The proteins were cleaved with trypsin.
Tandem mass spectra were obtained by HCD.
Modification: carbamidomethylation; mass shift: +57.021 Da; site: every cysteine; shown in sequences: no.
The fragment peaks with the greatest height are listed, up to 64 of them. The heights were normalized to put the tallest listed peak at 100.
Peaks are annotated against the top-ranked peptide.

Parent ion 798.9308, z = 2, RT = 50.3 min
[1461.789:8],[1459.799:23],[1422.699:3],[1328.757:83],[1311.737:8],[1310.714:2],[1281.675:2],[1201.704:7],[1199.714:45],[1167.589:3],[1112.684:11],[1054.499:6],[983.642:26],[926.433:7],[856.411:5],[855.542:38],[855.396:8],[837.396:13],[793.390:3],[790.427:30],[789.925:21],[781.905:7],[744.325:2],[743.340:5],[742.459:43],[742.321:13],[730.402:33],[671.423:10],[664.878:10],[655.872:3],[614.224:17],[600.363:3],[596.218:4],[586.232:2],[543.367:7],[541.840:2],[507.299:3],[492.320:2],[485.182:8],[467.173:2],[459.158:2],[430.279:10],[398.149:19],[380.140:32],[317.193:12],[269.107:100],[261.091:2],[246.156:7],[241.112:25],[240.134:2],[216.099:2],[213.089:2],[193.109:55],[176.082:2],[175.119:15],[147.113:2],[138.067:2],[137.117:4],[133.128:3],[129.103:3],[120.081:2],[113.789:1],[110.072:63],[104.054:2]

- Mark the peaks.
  [(175.119, "y1 +R"), (246.156, "y2 +A"), (317.193, "y3 +A"), (430.279, "y4 +L"), (543.367, "y5 +I"), (671.423, "y6 +Q"), (742.459, "y7 +A"), (855.542, "y8 +L"), (983.642, "y9 +K"), (492.320, "y9^2"), (1112.684, "y10 +E"), (1199.714, "y11 +S"), (600.363, "y11^2"), (1328.757, "y12 +E"), (664.878, "y12^2"), (1459.799, "y13 +M"), (730.402, "y13^2"), (269.107, "b2 +HM"), (398.149, "b3 +E"), (485.182, "b4 +S"), (614.224, "b5 +E"), (742.321, "b6 +K"), (855.396, "b7 +L"), (926.433, "b8 +A"), (1054.499, "b9 +Q"), (1167.589, "b10 +I"), (1311.737, "y12-NH3"), (655.872, "y12-H2O^2"), (380.140, "b3-H2O"), (467.173, "b4-H2O"), (596.218, "b5-H2O"), (837.396, "b7-H2O"), (241.112, "a2"), (586.232, "a5"), (789.925, "precursor-H2O^2"), (790.427, "precursor-NH3^2"), (261.091, "internal-ME"), (104.054, "Imm-M"), (110.072, "Imm-H")]

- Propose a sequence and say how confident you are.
  HMESEKLAQILAAR
Probability correct: 0.99

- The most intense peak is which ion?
  m/z 269.107 corresponds to b2, i.e. the first 2 residues (HM), charge 1+.

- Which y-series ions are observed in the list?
  y1, y2, y3, y4, y5, y6, y7, y8, y9, y10, y11, y12 and y13.

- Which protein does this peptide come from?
  Deubiquitinase OTUD6B (OTUD6B, Q8N6M0), residues 132 to 145.

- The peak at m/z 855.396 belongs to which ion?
  m/z 855.396 is labelled b7, which refers to the first 7 residues (HMESEKL), charge 1+.